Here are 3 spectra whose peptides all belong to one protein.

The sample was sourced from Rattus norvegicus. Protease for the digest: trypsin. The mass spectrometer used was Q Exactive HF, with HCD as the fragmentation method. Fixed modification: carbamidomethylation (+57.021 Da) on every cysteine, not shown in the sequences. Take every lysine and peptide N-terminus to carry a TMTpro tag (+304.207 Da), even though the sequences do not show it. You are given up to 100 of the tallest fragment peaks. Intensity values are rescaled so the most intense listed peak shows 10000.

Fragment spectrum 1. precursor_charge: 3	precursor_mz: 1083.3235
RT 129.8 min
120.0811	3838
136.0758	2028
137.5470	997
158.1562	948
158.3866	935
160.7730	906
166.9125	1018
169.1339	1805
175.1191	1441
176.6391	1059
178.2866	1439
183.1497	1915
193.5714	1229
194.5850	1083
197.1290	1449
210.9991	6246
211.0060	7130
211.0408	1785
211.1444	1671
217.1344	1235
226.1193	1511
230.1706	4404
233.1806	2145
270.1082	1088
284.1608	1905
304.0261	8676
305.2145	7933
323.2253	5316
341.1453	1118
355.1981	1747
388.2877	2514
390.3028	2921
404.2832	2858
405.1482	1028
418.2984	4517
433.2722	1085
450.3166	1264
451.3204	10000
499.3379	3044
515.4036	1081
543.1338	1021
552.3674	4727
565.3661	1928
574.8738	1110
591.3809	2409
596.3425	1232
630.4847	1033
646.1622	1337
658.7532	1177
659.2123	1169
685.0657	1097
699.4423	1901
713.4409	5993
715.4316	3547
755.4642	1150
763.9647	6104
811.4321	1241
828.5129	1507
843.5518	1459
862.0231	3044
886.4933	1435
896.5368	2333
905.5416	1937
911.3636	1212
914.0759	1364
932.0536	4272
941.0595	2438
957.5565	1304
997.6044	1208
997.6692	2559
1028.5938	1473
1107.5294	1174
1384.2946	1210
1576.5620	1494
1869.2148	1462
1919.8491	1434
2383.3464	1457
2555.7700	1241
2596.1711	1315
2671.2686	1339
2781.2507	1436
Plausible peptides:
1) IFKPSPFTPVSALLLAEIYTK (confident)
Explained peaks: [(451.3204, "y1"), (552.3674, "y2"), (715.4316, "y3"), (828.5129, "y4"), (957.5565, "y5"), (1028.5938, "y6"), (418.2984, "b1"), (565.3661, "b2"), (997.6692, "b3"), (499.3379, "b3++"), (591.3809, "b5++"), (713.4409, "b7++"), (763.9647, "b8++"), (862.0231, "b10++"), (905.5416, "b11++"), (941.0595, "b12++"), (997.6044, "b13++"), (896.5368, "b11-H2O++"), (932.0536, "b12-H2O++"), (390.3028, "a1"), (169.1339, "internal PV-CO"), (197.1290, "internal PV"), (284.1608, "internal PVS"), (355.1981, "internal PVSA"), (120.0811, "F immonium"), (136.0758, "Y immonium"), (305.2145, "cleaved tag")]

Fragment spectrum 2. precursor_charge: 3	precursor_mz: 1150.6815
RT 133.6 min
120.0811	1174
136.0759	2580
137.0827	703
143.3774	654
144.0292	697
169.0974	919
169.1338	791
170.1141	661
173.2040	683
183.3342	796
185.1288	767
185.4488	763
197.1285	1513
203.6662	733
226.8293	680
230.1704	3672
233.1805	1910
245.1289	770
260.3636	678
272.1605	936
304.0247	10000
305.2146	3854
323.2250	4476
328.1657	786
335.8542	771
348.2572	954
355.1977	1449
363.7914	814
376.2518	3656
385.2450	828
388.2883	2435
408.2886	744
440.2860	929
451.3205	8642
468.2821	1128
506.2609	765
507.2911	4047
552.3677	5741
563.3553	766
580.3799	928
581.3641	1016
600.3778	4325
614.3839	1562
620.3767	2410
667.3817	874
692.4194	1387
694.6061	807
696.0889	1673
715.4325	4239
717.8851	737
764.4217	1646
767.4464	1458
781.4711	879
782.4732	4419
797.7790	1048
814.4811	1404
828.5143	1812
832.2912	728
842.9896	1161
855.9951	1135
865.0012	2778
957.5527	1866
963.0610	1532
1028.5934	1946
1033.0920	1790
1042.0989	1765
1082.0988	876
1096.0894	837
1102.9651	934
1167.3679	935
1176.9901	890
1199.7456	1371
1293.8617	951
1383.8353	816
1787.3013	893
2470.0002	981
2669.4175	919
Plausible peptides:
1) AMIFKPSPFTPVSALLLAEIYTK (confident)
Explained peaks: [(451.3205, "y1"), (552.3677, "y2"), (715.4325, "y3"), (828.5143, "y4"), (957.5527, "y5"), (1028.5934, "y6"), (376.2518, "b1"), (507.2911, "b2"), (620.3767, "b3"), (767.4464, "b4"), (1199.7456, "b5"), (600.3778, "b5++"), (1383.8353, "b7"), (692.4194, "b7++"), (814.4811, "b9++"), (865.0012, "b10++"), (963.0610, "b12++"), (1042.0989, "b14++"), (855.9951, "b10-H2O++"), (1033.0920, "b14-H2O++"), (348.2572, "a1"), (169.1338, "internal PV-CO"), (185.1288, "internal AL"), (197.1285, "internal PV"), (245.1289, "internal PF"), (272.1605, "internal SAL"), (355.1977, "internal PVSA"), (385.2450, "internal SALL"), (468.2821, "internal PVSAL"), (580.3799, "internal FK"), (581.3641, "internal PVSALL"), (120.0811, "F immonium"), (136.0759, "Y immonium"), (305.2146, "cleaved tag")]

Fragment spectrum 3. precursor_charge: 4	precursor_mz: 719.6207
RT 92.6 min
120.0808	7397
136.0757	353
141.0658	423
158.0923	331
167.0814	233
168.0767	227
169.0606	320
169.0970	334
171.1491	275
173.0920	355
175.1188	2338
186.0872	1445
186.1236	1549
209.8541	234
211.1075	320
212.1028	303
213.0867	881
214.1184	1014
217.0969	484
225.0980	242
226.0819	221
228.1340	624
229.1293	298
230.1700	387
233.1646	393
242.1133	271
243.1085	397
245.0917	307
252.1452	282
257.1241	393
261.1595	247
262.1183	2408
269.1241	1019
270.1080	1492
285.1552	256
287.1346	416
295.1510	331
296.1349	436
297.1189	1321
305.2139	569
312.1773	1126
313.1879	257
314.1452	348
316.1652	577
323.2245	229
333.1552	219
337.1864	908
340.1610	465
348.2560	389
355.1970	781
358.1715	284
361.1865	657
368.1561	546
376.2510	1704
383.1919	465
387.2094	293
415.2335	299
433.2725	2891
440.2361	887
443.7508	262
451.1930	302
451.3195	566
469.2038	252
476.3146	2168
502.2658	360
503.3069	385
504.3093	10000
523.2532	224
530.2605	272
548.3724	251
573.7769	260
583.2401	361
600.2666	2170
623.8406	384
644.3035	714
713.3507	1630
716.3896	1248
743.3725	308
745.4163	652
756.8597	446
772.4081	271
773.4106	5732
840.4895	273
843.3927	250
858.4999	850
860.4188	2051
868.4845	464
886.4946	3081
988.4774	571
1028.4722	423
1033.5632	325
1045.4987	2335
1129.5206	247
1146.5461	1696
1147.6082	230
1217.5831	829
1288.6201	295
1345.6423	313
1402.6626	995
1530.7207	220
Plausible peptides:
1) AGAPN(deam)GLFNVVQGGAATGQFLCQHR (confident)
Explained peaks: [(175.1188, "y1"), (312.1773, "y2"), (440.2361, "y3"), (600.2666, "y4"), (713.3507, "y5"), (860.4188, "y6"), (988.4774, "y7"), (1045.4987, "y8"), (523.2532, "y8++"), (1146.5461, "y9"), (573.7769, "y9++"), (1217.5831, "y10"), (1288.6201, "y11"), (1345.6423, "y12"), (1402.6626, "y13"), (1530.7207, "y14"), (376.2510, "b1"), (433.2725, "b2"), (504.3093, "b3"), (716.3896, "b5"), (773.4106, "b6"), (886.4946, "b7"), (1033.5632, "b8"), (1147.6082, "b9"), (158.0923, "y1-NH3"), (295.1510, "y2-NH3"), (583.2401, "y4-NH3"), (843.3927, "y6-NH3"), (1028.4722, "y8-NH3"), (1129.5206, "y9-NH3"), (756.8597, "y14-H2O++"), (868.4845, "b7-H2O"), (348.2560, "a1"), (476.3146, "a3"), (745.4163, "a6"), (858.4999, "a7"), (169.0970, "internal AP"), (173.0920, "internal AT"), (186.0872, "internal QG"), (186.1236, "internal NV-CO"), (213.0867, "internal PN(deam)"), (214.1184, "internal NV"), (228.1340, "internal VQ"), (233.1646, "internal LF-CO"), (243.1085, "internal QGG"), (257.1241, "internal GGAA"), (261.1595, "internal LF"), (262.1183, "internal FN"), (269.1241, "internal TGQ-H2O"), (270.1080, "internal PN(deam)G"), (285.1552, "internal VQG"), (287.1346, "internal TGQ"), (313.1879, "internal NVV"), (314.1452, "internal QGGA"), (333.1552, "internal GQF"), (358.1715, "internal ATGQ"), (361.1865, "internal FNV"), (383.1919, "internal PN(deam)GL"), (530.2605, "internal PN(deam)GLF"), (644.3035, "internal PN(deam)GLFN"), (120.0808, "F immonium"), (305.2139, "cleaved tag")]

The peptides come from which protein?
4-trimethylaminobutyraldehyde dehydrogenase (Aldh9a1, Q9JLJ3).

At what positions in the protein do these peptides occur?
AMIFKPSPFTPVSALLLAEIYTK (176-198), IFKPSPFTPVSALLLAEIYTK (178-198), AGAPNGLFNVVQGGAATGQFLCQHR (199-223).

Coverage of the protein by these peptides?
Sequence coverage: 48/494 residues, 10%.